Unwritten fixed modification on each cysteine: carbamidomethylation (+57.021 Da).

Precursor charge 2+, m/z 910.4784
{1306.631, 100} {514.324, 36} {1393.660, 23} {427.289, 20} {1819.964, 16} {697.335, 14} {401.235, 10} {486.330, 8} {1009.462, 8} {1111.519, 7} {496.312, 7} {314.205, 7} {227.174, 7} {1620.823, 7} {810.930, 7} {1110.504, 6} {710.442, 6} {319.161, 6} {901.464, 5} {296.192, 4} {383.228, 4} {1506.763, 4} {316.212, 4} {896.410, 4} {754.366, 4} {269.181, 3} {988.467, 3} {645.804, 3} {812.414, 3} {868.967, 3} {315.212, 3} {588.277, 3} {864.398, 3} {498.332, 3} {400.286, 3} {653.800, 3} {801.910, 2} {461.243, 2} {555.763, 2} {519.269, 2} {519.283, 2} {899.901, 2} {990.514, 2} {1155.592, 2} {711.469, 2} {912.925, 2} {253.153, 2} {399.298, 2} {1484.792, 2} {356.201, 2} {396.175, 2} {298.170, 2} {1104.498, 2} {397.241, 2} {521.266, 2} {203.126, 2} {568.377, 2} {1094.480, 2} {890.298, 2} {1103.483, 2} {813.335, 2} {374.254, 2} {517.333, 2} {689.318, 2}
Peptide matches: {"SLLLSPVTNNDFSIDGK": "good, 90%"}
PTMs: none
Calculated monoisotopic mass: 1818.9363 Da
Mass error: +3.2 ppm
Protein: Cytochrome c-type biogenesis protein CcsB (SAMN05444388_11031, A0A1M5SLW5)
Protein positions: 143-159
Species: Flavobacterium johnsoniae
Precursor neutral mass: 1818.942 Da
Interpreted peaks: 319.161 is y3 | 519.283 is y5 | 1009.462 is y9 | 1110.504 is y10 | 555.763 is y10^2+ | 1306.631 is y12 | 1393.660 is y13 | 697.335 is y13^2+ | 1506.763 is y14 | 314.205 is b3 | 427.289 is b4 | 514.324 is b5 | 710.442 is b7 | 801.910 is y15-17^2+ | 296.192 is b3-18 | 496.312 is b5-18 | 1484.792 is b14-17 | 399.298 is a4 | 486.330 is a5 | 901.464 is p-18^2+ | 227.174 is LL internal

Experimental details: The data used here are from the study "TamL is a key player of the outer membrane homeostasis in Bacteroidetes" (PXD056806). Taxonomy: Flavobacterium johnsoniae. Sample details: medium: CYE medium. Proteins were cut into peptides with trypsin. Mass spectrometer used: timsTOF Pro.